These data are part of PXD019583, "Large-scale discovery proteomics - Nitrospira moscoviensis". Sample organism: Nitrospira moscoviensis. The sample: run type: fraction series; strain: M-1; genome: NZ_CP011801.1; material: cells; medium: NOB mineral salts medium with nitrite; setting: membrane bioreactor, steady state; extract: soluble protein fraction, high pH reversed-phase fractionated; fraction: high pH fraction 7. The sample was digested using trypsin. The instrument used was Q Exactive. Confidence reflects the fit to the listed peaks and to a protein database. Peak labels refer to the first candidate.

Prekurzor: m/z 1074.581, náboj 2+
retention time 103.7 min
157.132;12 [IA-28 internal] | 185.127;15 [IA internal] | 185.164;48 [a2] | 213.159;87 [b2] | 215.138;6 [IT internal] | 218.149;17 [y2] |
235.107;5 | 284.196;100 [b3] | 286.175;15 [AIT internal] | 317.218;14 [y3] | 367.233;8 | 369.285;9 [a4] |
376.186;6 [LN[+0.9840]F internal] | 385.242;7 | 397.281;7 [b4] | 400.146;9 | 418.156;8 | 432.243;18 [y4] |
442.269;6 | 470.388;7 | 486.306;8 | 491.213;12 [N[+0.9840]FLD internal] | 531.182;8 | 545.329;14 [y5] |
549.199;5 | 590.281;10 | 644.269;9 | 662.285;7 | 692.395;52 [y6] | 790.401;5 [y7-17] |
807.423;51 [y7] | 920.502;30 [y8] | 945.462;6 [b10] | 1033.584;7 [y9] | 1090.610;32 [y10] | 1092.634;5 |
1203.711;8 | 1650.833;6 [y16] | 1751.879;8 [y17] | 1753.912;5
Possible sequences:
1. VIAITGGSDMIGILN[+0.9840]FLDVAK (almost certain, 99%)
Mods: deamidation on N15
Elemental formula: C97H162N22O30S
Theoretical neutral mass: 2147.1548 Da
Share of listed intensity explained: 83%
Neutral mass: 2147.147 Da